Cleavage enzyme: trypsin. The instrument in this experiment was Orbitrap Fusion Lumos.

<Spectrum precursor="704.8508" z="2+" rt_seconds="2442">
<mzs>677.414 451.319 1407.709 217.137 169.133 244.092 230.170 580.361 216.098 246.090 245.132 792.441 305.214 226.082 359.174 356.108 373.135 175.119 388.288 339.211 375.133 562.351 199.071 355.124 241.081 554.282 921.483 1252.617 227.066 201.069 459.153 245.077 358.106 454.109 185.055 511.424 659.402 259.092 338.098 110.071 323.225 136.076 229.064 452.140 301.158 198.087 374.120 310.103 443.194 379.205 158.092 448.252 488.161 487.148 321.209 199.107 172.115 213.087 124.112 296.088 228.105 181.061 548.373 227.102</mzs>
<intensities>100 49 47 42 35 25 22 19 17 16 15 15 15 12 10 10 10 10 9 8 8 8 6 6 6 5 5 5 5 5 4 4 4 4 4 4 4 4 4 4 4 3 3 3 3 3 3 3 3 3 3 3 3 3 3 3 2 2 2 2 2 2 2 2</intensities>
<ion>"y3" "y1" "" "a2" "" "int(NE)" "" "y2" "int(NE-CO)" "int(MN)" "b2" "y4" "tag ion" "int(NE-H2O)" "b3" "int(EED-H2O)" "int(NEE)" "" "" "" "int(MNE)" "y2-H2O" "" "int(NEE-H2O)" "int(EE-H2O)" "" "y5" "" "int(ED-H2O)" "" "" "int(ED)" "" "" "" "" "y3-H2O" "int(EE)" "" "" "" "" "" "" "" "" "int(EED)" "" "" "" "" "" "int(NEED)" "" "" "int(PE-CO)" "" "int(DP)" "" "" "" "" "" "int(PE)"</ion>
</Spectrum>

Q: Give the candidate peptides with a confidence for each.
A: IMNEEDPEK(+304.21) [0.99]

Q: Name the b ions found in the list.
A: b2 and b3.

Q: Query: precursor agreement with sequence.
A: theoretical_mz=704.8511; error=-0.4 ppm.

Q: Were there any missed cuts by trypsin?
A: Missed sites: 0.

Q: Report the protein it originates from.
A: PAT complex subunit CCDC47 (Ccdc47, Q9D024), residues 444 to 452.